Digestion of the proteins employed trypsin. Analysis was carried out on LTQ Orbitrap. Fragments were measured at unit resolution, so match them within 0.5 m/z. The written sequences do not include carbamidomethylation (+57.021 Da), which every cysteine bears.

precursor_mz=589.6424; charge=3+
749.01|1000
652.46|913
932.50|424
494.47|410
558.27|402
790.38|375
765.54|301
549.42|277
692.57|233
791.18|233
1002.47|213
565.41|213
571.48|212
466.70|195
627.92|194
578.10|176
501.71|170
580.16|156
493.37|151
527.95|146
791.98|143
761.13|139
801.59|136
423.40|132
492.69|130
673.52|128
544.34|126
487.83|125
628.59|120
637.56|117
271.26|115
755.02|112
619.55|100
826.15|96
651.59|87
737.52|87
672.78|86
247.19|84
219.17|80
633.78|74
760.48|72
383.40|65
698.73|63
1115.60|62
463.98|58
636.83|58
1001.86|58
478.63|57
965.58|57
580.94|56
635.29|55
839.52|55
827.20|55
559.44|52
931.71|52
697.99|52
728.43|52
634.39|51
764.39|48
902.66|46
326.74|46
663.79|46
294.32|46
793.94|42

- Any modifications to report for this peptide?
  Yes. Reportable: a heavy SILAC label on K4 and a heavy SILAC label on R16.

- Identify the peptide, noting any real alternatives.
  1) VFDK[Label:13C(6)]DGNGYISAAELR[Label:13C(6)] (99%)

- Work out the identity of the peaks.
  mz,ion
652.46,y6
494.47,y4
558.27,b10^2
765.54,y7
549.42,b10-H2O^2
1002.47,b9
565.41,y5
761.13,y14^2
423.40,y3
628.59,b12-H2O^2
637.56,b12^2
737.52,b14^2
672.78,b13^2
247.19,b2
219.17,a2
383.40,y7^2
1115.60,b10
839.52,b8
728.43,b14-H2O^2
634.39,y6-H2O
764.39,b7-H2O
326.74,y6^2
294.32,y2
793.94,b15^2

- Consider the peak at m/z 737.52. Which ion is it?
  The annotation at m/z 737.52 is b14^2, which stands for the first 14 residues (VFDKDGNGYISAAE), charge 2+.

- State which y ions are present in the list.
  y2, y3, y4, y5, y6, y7 and y14.

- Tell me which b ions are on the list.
  b2, b8, b9, b10, b12, b13, b14 and b15.